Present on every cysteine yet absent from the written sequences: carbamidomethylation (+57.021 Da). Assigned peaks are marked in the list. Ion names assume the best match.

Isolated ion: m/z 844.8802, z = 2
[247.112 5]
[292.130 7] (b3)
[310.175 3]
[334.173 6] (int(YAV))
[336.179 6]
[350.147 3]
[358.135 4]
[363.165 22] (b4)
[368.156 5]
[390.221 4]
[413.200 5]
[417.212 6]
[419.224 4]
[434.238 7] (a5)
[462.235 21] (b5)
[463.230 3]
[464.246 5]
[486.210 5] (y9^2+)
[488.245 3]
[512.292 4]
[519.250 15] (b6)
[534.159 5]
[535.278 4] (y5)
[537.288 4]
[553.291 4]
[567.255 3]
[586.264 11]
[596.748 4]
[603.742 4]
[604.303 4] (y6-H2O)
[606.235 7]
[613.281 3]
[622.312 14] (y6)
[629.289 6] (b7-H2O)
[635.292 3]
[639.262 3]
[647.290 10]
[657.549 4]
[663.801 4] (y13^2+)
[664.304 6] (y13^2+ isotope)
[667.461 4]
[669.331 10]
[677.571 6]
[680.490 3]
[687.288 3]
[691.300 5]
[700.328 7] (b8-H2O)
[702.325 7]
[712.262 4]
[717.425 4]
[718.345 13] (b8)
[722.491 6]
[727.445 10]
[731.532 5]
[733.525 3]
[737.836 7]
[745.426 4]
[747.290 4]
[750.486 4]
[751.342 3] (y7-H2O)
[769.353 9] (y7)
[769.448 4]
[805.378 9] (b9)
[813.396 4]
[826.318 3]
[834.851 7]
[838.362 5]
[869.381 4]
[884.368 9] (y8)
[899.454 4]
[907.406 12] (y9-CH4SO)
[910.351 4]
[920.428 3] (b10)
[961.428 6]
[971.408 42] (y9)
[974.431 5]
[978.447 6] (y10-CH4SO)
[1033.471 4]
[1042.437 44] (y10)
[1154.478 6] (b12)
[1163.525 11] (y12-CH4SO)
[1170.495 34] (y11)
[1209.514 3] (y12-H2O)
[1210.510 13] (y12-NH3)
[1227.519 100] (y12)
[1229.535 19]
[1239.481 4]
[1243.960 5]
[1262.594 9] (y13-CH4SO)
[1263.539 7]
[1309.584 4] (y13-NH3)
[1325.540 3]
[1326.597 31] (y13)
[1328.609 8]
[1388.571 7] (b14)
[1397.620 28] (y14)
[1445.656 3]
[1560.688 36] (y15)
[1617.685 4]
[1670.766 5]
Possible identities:
1. GAYAVGQASDM[+15.9949]SSFGPK | 99%
Chemical formula: C72H109N19O26S; Precursor error: -3.2 ppm; Matched intensity: 64%; Cleavages seen: 12 of 16; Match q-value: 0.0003; Neutral mass: 1687.746 Da

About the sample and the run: The digesting enzyme was trypsin. Spectrometer: timsTOF Pro.